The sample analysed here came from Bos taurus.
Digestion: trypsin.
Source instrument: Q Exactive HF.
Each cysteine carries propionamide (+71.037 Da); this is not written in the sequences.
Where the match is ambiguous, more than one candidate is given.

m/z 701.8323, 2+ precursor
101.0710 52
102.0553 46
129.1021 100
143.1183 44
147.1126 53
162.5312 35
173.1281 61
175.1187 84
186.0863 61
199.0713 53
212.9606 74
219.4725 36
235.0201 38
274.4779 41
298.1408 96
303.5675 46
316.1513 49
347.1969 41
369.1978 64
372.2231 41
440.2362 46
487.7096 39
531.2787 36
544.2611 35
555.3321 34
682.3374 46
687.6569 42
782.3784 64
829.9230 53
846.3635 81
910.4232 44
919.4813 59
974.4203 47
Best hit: ESVLQM(ox)MQAGHR (weak); ESVLQMM(ox)QAGHR (weak)
Localization is not certain.
Protein match: Lon protease homolog, mitochondrial (LONP1, Q59HJ6)
Residues: 313-324
Observed mass: 1401.650 Da
Labelled peaks (best match):
m/z 101.07: imm(Q)
m/z 102.06: a1+
m/z 175.12: y1+
m/z 199.07: b2-H2O+
m/z 298.14: b3-H2O+
m/z 316.15: b3+
m/z 369.20: y3+
m/z 440.24: y4+
m/z 487.71: y8++
m/z 544.26: y9++
m/z 846.36: y7+
m/z 910.42: y8-CH4SO+
m/z 974.42: y8+